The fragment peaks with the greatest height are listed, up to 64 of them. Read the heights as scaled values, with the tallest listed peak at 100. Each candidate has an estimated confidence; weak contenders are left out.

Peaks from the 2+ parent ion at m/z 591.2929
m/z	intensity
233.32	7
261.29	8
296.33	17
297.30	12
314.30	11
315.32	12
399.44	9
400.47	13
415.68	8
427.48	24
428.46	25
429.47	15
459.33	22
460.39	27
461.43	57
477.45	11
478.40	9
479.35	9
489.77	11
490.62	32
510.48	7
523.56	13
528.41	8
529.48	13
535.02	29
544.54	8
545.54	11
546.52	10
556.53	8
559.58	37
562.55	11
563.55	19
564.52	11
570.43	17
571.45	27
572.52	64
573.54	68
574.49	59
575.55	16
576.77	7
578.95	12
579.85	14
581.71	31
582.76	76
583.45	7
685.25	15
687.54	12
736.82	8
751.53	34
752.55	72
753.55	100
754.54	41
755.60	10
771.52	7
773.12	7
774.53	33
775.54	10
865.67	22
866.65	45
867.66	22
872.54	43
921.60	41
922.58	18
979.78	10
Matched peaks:
| m/z | ion |
|---|---|
| 582.76 | precursor-18(2+) |
| 461.43 | y7(2+) |
| 921.60 | y7 |
| 774.53 | y6 |
| 535.02 | y8(2+) |
| 459.33 | y3 |
| 922.58 | y7+i |
| 687.54 | y5 |
| 477.45 | b4-18 |
| 775.54 | y6+i |
| 261.29 | b2 |
| 556.53 | y4-18 |
| 233.32 | a2 |
Leading candidate: IFFSLDM[+15.9949]HR [firm]
Modified residues: oxidation on M7
Elemental formula: C54H80N14O14S
Calculated mass: 1180.5699 Da
Share of listed intensity explained: 23%
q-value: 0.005
Observed mass: 1180.571 Da
Residues the ladder does not order: L5-D6, M7-R9

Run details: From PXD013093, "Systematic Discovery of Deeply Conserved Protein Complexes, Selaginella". The analysed material came from Selaginella moellendorffii. Sample conditions: run type: fraction series; material: green tissue; extract: native protein extract, size exclusion chromatography; fraction: SEC fraction 26. Peptides were produced with trypsin as the protease. MS/MS acquired on Orbitrap Fusion Lumos. MS2 resolution: low (0.5 m/z tolerance).